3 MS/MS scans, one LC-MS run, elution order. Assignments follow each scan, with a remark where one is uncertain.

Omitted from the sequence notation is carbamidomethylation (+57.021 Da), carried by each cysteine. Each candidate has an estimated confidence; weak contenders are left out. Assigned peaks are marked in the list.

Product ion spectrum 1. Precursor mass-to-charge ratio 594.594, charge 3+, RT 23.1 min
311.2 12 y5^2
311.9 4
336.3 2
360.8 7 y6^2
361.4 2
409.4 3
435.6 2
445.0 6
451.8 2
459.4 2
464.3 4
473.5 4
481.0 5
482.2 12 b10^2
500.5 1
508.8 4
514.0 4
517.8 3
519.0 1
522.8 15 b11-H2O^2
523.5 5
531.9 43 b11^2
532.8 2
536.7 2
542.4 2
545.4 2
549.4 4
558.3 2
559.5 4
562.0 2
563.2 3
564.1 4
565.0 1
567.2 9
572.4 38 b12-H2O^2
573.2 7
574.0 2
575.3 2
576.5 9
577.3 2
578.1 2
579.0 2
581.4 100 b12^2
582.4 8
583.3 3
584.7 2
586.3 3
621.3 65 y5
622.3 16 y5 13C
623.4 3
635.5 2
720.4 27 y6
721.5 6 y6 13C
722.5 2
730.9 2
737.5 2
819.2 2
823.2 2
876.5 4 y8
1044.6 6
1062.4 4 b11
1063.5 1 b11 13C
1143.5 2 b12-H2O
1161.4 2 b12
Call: EGM(+15.99)HSGM(+15.99)SGGVVPDSFR
Confidence: confident, 98%
Backbone bonds with an ion: 4 of 16
Taxon: Trypanosoma brucei
Measured neutral mass: 1780.760 Da

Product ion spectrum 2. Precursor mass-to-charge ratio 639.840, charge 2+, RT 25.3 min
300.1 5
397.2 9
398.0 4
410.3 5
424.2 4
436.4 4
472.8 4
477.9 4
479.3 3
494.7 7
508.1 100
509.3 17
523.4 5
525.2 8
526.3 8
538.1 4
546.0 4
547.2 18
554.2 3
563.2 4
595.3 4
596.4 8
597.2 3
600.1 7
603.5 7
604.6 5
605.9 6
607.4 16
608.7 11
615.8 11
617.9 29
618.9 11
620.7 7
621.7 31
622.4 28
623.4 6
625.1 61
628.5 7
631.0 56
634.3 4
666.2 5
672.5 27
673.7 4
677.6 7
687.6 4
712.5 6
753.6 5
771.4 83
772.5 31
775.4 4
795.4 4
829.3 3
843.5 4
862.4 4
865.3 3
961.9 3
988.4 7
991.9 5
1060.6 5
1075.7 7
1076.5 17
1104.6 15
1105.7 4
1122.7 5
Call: unknown
Measured neutral mass: 1277.665 Da

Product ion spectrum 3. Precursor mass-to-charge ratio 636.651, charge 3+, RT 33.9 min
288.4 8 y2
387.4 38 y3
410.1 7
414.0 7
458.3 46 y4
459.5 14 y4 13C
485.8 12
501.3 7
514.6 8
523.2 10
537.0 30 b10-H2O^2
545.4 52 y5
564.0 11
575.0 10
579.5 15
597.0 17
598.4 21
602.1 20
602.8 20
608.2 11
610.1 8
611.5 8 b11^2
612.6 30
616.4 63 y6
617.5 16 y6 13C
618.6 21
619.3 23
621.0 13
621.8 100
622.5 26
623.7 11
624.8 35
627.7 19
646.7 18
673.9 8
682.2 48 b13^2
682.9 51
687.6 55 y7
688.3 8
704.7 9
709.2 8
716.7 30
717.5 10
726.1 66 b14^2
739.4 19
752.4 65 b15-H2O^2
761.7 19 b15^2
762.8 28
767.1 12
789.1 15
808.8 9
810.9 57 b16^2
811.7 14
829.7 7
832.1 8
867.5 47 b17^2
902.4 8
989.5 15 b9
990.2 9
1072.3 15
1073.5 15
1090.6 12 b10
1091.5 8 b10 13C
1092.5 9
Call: VPSNNENAYTMAASAVLR
Confidence: probable, 90%
Backbone bonds with an ion: 9 of 17
Taxon: Trypanosoma brucei
Measured neutral mass: 1906.931 Da

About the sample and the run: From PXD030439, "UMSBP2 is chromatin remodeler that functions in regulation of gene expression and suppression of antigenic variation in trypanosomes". In terms of species, the sample is from Trypanosoma brucei. Recorded for this sample: material: cell lysate; treatment: affinity pull-down with TbUMSBP2 bait; extract: high-salt eluate, SDS-PAGE gel band, tryptic digest. enzyme=trypsin. Setup: LTQ Orbitrap, CID. MS2 resolution: low (0.5 m/z tolerance).